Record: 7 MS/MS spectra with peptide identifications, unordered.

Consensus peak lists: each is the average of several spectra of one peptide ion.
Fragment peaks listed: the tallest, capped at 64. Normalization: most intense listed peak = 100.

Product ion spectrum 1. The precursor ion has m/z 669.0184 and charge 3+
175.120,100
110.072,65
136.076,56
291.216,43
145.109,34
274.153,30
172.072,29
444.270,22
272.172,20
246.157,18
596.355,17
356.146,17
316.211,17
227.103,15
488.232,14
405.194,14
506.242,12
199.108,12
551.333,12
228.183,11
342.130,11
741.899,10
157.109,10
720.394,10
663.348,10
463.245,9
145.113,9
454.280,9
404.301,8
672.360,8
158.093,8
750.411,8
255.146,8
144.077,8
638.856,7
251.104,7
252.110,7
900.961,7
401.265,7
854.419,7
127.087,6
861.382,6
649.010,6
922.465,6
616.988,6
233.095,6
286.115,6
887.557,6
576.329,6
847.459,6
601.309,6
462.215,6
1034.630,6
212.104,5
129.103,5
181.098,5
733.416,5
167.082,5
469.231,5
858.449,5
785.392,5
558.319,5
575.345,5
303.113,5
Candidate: [iTRAQ4plex]-EMTPEEIVNSRPFRR
Match probability: 0.90
Elemental formula: C83[13C]3H141N26[15N]O26S
Matched intensity: 35%
Bond coverage: 6 of 14
Residues whose order the peaks leave open: P4-E6, I7-R11, P12-R14
Peak annotations:
175.120,100 y1
110.072,65 unassigned
136.076,56 unassigned
291.216,43 unassigned
145.109,34 cleaved tag
274.153,30 b1
172.072,29 unassigned
444.270,22 unassigned
272.172,20 unassigned
246.157,18 a1
596.355,17 unassigned
356.146,17 internal PEE
316.211,17 unassigned
227.103,15 unassigned
488.232,14 b3-H2O
405.194,14 b2
506.242,12 b3
199.108,12 unassigned
551.333,12 unassigned
228.183,11 unassigned
342.130,11 unassigned
741.899,10 y12-NH3++
157.109,10 y1-H2O
720.394,10 unassigned
663.348,10 parent-NH3+++
463.245,9 unassigned
145.113,9 unassigned
454.280,9 unassigned
404.301,8 unassigned
672.360,8 unassigned
158.093,8 y1-NH3
750.411,8 y12++
255.146,8 unassigned
144.077,8 unassigned
638.856,7 unassigned
251.104,7 unassigned
252.110,7 unassigned
900.961,7 unassigned
401.265,7 unassigned
854.419,7 unassigned
127.087,6 unassigned
861.382,6 b6
649.010,6 unassigned
922.465,6 unassigned
616.988,6 unassigned
233.095,6 unassigned
286.115,6 unassigned
887.557,6 unassigned
576.329,6 unassigned
847.459,6 unassigned
601.309,6 unassigned
462.215,6 unassigned
1034.630,6 unassigned
212.104,5 unassigned
129.103,5 unassigned
181.098,5 unassigned
733.416,5 unassigned
167.082,5 unassigned
469.231,5 internal PEEI
858.449,5 unassigned
785.392,5 unassigned
558.319,5 y4-NH3
575.345,5 y4
303.113,5 unassigned

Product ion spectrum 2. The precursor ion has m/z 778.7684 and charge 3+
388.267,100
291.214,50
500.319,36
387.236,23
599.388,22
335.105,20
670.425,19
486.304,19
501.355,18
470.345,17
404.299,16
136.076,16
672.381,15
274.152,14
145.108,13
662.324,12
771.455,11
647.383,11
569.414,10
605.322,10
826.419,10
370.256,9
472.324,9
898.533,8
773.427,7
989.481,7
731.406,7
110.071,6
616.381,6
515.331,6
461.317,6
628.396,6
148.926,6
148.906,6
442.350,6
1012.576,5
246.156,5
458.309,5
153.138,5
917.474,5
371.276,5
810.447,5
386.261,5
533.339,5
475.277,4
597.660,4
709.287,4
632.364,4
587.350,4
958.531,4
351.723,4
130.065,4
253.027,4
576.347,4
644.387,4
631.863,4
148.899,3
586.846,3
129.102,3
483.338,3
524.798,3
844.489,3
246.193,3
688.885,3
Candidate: [iTRAQ4plex]-EILVALDNLHNNIDDIPK[iTRAQ4plex]
Match probability: 0.99
Elemental formula: C98[13C]6H172N26[15N]2O32
Matched intensity: 57%
Bond coverage: 16 of 17
Residues whose order the peaks leave open: L6-D7
Peak annotations:
388.267,100 y2
291.214,50 y1
500.319,36 b3
387.236,23 b2
599.388,22 b4
335.105,20 unassigned
670.425,19 b5
486.304,19 unassigned
501.355,18 y3
470.345,17 unassigned
404.299,16 unassigned
136.076,16 unassigned
672.381,15 unassigned
274.152,14 b1
145.108,13 cleaved tag
662.324,12 unassigned
771.455,11 unassigned
647.383,11 unassigned
569.414,10 unassigned
605.322,10 y9++
826.419,10 unassigned
370.256,9 y2-H2O
472.324,9 a3
898.533,8 b7
773.427,7 unassigned
989.481,7 unassigned
731.406,7 y5
110.071,6 imm H
616.381,6 y4
515.331,6 unassigned
461.317,6 unassigned
628.396,6 unassigned
148.926,6 unassigned
148.906,6 unassigned
442.350,6 unassigned
1012.576,5 b8
246.156,5 a1
458.309,5 unassigned
153.138,5 unassigned
917.474,5 b15++
371.276,5 unassigned
810.447,5 unassigned
386.261,5 unassigned
533.339,5 unassigned
475.277,4 unassigned
597.660,4 unassigned
709.287,4 unassigned
632.364,4 b10++ iso1
587.350,4 unassigned
958.531,4 y7
351.723,4 unassigned
130.065,4 unassigned
253.027,4 unassigned
576.347,4 unassigned
644.387,4 unassigned
631.863,4 b10++
148.899,3 unassigned
586.846,3 unassigned
129.102,3 unassigned
483.338,3 y3-H2O
524.798,3 unassigned
844.489,3 y6
246.193,3 unassigned
688.885,3 b11++

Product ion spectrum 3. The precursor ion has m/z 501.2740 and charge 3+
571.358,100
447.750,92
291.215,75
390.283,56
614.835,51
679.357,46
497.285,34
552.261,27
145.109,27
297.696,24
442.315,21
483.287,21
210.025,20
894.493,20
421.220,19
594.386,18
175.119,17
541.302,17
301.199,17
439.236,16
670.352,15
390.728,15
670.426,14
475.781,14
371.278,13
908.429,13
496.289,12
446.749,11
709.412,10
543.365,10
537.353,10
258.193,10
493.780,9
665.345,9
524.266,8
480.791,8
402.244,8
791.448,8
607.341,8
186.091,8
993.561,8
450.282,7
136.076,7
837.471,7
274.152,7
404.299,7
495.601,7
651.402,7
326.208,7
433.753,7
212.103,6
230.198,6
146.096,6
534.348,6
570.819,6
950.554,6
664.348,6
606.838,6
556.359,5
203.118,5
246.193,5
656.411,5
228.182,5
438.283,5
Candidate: [iTRAQ4plex]-EFMLQDFK[iTRAQ4plex]R
Match probability: 0.99
Elemental formula: C63[13C]6H108N16[15N]2O17S
Matched intensity: 27%
Bond coverage: 7 of 8
Residues whose order the peaks leave open: F7-K8
Peak annotations:
571.358,100 unassigned
447.750,92 unassigned
291.215,75 unassigned
390.283,56 unassigned
614.835,51 y8++
679.357,46 unassigned
497.285,34 unassigned
552.261,27 b3
145.109,27 cleaved tag
297.696,24 y3++
442.315,21 unassigned
483.287,21 unassigned
210.025,20 unassigned
894.493,20 unassigned
421.220,19 b2
594.386,18 y3
175.119,17 y1
541.302,17 y7++
301.199,17 unassigned
439.236,16 unassigned
670.352,15 unassigned
390.728,15 unassigned
670.426,14 unassigned
475.781,14 y6++
371.278,13 unassigned
908.429,13 b6
496.289,12 unassigned
446.749,11 unassigned
709.412,10 y4
543.365,10 unassigned
537.353,10 unassigned
258.193,10 unassigned
493.780,9 unassigned
665.345,9 b4
524.266,8 a3
480.791,8 unassigned
402.244,8 unassigned
791.448,8 unassigned
607.341,8 unassigned
186.091,8 unassigned
993.561,8 unassigned
450.282,7 unassigned
136.076,7 unassigned
837.471,7 y5
274.152,7 b1
404.299,7 unassigned
495.601,7 parent-NH3+++
651.402,7 unassigned
326.208,7 unassigned
433.753,7 unassigned
212.103,6 unassigned
230.198,6 unassigned
146.096,6 unassigned
534.348,6 unassigned
570.819,6 unassigned
950.554,6 y6
664.348,6 b8++
606.838,6 unassigned
556.359,5 unassigned
203.118,5 unassigned
246.193,5 unassigned
656.411,5 unassigned
228.182,5 unassigned
438.283,5 unassigned

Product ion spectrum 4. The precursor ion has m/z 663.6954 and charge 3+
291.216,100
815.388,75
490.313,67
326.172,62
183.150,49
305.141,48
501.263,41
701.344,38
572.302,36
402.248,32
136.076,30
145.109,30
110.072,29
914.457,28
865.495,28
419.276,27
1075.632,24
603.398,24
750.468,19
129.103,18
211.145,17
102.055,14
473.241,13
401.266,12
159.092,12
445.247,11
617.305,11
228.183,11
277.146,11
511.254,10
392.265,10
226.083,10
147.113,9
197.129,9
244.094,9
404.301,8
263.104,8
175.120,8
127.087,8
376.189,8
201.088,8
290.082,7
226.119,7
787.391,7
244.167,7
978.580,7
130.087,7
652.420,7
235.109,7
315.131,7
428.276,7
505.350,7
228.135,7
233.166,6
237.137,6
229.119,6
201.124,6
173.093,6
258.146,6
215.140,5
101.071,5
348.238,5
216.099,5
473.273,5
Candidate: [iTRAQ4plex]-C[Carbamidomethyl]PVAENVPIDFLAQK[iTRAQ4plex]
Match probability: 0.99
Elemental formula: C84[13C]6H145N21[15N]2O25S
Matched intensity: 79%
Bond coverage: 13 of 14
Residues whose order the peaks leave open: P2-V3
Peak annotations:
291.216,100 y1
815.388,75 b6
490.313,67 y3
326.172,62 internal PID
183.150,49 internal PI-CO
305.141,48 b1
501.263,41 b3
701.344,38 b5
572.302,36 b4
402.248,32 y2-NH3
136.076,30 unassigned
145.109,30 cleaved tag
110.072,29 unassigned
914.457,28 b7
865.495,28 y6
419.276,27 y2
1075.632,24 y8
603.398,24 y4
750.468,19 y5
129.103,18 unassigned
211.145,17 internal PI
102.055,14 imm E
473.241,13 internal PIDF
401.266,12 y2-H2O
159.092,12 unassigned
445.247,11 unassigned
617.305,11 unassigned
228.183,11 unassigned
277.146,11 a1
511.254,10 internal PVAEN
392.265,10 unassigned
226.083,10 internal EN-H2O
147.113,9 unassigned
197.129,9 internal PV
244.094,9 internal EN
404.301,8 unassigned
263.104,8 internal DF
175.120,8 unassigned
127.087,8 unassigned
376.189,8 internal IDF
201.088,8 internal AE
290.082,7 unassigned
226.119,7 unassigned
787.391,7 a6
244.167,7 unassigned
978.580,7 y7
130.087,7 unassigned
652.420,7 unassigned
235.109,7 internal DF-CO
315.131,7 internal AEN
428.276,7 unassigned
505.350,7 unassigned
228.135,7 unassigned
233.166,6 unassigned
237.137,6 unassigned
229.119,6 internal ID
201.124,6 internal ID-CO
173.093,6 internal AE-CO
258.146,6 unassigned
215.140,5 unassigned
101.071,5 imm Q
348.238,5 unassigned
216.099,5 internal EN-CO
473.273,5 a3

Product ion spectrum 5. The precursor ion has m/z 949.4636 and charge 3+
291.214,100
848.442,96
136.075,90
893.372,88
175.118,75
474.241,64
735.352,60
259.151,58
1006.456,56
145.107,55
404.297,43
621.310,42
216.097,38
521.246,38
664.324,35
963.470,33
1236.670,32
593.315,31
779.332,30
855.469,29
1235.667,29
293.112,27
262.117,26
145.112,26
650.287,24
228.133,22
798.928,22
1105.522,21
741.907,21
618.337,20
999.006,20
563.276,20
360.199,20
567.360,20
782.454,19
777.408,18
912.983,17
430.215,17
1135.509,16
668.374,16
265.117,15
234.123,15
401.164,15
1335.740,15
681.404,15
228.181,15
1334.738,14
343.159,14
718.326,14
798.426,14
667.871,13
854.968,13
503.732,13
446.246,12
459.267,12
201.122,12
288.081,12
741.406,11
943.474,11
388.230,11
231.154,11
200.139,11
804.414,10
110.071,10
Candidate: [iTRAQ4plex]-FNDEENLVYEYINNYTNYLK[iTRAQ4plex]
Match probability: 0.99
Elemental formula: C125[13C]6H188N28[15N]2O41
Matched intensity: 33%
Bond coverage: 11 of 19
Residues whose order the peaks leave open: F1-D3, Y9-Y15
Peak annotations:
291.214,100 y1
848.442,96 unassigned
136.075,90 imm Y
893.372,88 b6
175.118,75 unassigned
474.241,64 unassigned
735.352,60 unassigned
259.151,58 unassigned
1006.456,56 b7
145.107,55 cleaved tag
404.297,43 y2
621.310,42 unassigned
216.097,38 unassigned
521.246,38 b3
664.324,35 unassigned
963.470,33 unassigned
1236.670,32 unassigned
593.315,31 unassigned
779.332,30 b5
855.469,29 unassigned
1235.667,29 unassigned
293.112,27 unassigned
262.117,26 unassigned
145.112,26 unassigned
650.287,24 b4
228.133,22 unassigned
798.928,22 unassigned
1105.522,21 b8
741.907,21 unassigned
618.337,20 unassigned
999.006,20 unassigned
563.276,20 unassigned
360.199,20 unassigned
567.360,20 y3
782.454,19 y5
777.408,18 unassigned
912.983,17 unassigned
430.215,17 unassigned
1135.509,16 unassigned
668.374,16 unassigned
265.117,15 unassigned
234.123,15 unassigned
401.164,15 unassigned
1335.740,15 unassigned
681.404,15 y4
228.181,15 unassigned
1334.738,14 unassigned
343.159,14 unassigned
718.326,14 unassigned
798.426,14 unassigned
667.871,13 unassigned
854.968,13 unassigned
503.732,13 unassigned
446.246,12 unassigned
459.267,12 unassigned
201.122,12 unassigned
288.081,12 unassigned
741.406,11 unassigned
943.474,11 unassigned
388.230,11 unassigned
231.154,11 unassigned
200.139,11 unassigned
804.414,10 unassigned
110.071,10 unassigned

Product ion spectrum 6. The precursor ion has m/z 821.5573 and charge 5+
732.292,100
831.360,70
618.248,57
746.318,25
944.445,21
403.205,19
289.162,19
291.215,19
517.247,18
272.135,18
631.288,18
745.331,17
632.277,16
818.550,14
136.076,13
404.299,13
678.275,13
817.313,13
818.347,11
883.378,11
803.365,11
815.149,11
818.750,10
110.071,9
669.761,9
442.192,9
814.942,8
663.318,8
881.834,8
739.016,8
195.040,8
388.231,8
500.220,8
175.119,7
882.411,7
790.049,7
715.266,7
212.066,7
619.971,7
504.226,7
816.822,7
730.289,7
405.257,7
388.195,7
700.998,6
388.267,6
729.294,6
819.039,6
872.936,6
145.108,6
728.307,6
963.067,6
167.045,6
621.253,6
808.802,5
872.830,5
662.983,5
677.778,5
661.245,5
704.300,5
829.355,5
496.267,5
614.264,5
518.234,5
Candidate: [iTRAQ4plex]-ENDDNVLFQHK[iTRAQ4plex]DNENNQEYDNNEDHNNNNNR
Match probability: 0.99
Elemental formula: C159[13C]6H243N55[15N]2O67
Matched intensity: 64%
Bond coverage: 17 of 30
Residues whose order the peaks leave open: E1-N2, F8-N13, Q17-E18, Y19-D20, N21-H25
Peak annotations:
732.292,100 b5
831.360,70 b6
618.248,57 b4
746.318,25 unassigned
944.445,21 b7
403.205,19 y3
289.162,19 y2
291.215,19 unassigned
517.247,18 y4
272.135,18 y2-NH3
631.288,18 y5
745.331,17 y6
632.277,16 unassigned
818.550,14 unassigned
136.076,13 imm Y
404.299,13 unassigned
678.275,13 unassigned
817.313,13 y13++ iso1
818.347,11 unassigned
883.378,11 unassigned
803.365,11 a6
815.149,11 unassigned
818.750,10 unassigned
110.071,9 imm H
669.761,9 unassigned
442.192,9 unassigned
814.942,8 unassigned
663.318,8 b14+++ iso1
881.834,8 unassigned
739.016,8 b16+++
195.040,8 unassigned
388.231,8 internal K[iTRAQ4plex]D
500.220,8 y4-NH3
175.119,7 y1
882.411,7 unassigned
790.049,7 unassigned
715.266,7 b5-NH3
212.066,7 unassigned
619.971,7 b13+++
504.226,7 unassigned
816.822,7 y13++
730.289,7 unassigned
405.257,7 unassigned
388.195,7 b2
700.998,6 b15+++
388.267,6 unassigned
729.294,6 unassigned
819.039,6 unassigned
872.936,6 unassigned
145.108,6 cleaved tag
728.307,6 y6-NH3
963.067,6 unassigned
167.045,6 unassigned
621.253,6 unassigned
808.802,5 unassigned
872.830,5 y14-NH3++
662.983,5 b14+++
677.778,5 y11++
661.245,5 unassigned
704.300,5 a5
829.355,5 unassigned
496.267,5 unassigned
614.264,5 y5-NH3
518.234,5 unassigned

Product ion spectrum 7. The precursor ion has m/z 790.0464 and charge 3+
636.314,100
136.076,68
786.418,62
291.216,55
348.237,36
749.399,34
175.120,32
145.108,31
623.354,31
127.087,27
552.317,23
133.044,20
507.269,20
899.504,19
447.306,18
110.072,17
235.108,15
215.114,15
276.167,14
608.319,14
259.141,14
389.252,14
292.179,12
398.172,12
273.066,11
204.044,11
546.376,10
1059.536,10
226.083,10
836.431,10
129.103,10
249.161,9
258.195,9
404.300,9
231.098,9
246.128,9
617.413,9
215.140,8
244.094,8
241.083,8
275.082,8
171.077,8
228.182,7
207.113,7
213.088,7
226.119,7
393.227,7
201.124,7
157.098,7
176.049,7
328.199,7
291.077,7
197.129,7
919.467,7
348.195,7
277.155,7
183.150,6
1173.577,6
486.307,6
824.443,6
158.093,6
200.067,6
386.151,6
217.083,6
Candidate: [iTRAQ4plex]-FTNEISTEENC[Carbamidomethyl]IYAYITR
Match probability: 0.99
Elemental formula: C101[13C]3H158N25[15N]O35S
Matched intensity: 66%
Bond coverage: 15 of 17
Residues whose order the peaks leave open: T7-E9
Peak annotations:
636.314,100 b4
136.076,68 imm Y
786.418,62 y6
291.216,55 unassigned
348.237,36 unassigned
749.399,34 b5
175.120,32 y1
145.108,31 cleaved tag
623.354,31 y5
127.087,27 unassigned
552.317,23 y4
133.044,20 imm C(cam)
507.269,20 b3
899.504,19 y7
447.306,18 unassigned
110.072,17 unassigned
235.108,15 internal YA
215.114,15 unassigned
276.167,14 y2
608.319,14 a4
259.141,14 y2-NH3
389.252,14 y3
292.179,12 b1
398.172,12 internal YAY
273.066,11 unassigned
204.044,11 unassigned
546.376,10 unassigned
1059.536,10 y8
226.083,10 internal NE-H2O
836.431,10 b6
129.103,10 unassigned
249.161,9 internal IY-CO
258.195,9 unassigned
404.300,9 unassigned
231.098,9 internal TE
246.128,9 unassigned
617.413,9 unassigned
215.140,8 internal IT
244.094,8 internal NE
241.083,8 unassigned
275.082,8 internal NC[Carbamidomethyl]
171.077,8 unassigned
228.182,7 unassigned
207.113,7 internal YA-CO
213.088,7 internal TE-H2O
226.119,7 unassigned
393.227,7 b2
201.124,7 internal IS
157.098,7 unassigned
176.049,7 unassigned
328.199,7 unassigned
291.077,7 unassigned
197.129,7 internal IT-H2O
919.467,7 b7-H2O
348.195,7 internal IYA
277.155,7 internal IY
183.150,6 unassigned
1173.577,6 y9
486.307,6 unassigned
824.443,6 unassigned
158.093,6 y1-NH3
200.067,6 unassigned
386.151,6 unassigned
217.083,6 unassigned

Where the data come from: Source species: Plasmodium falciparum. Note that fragmentation was by HCD.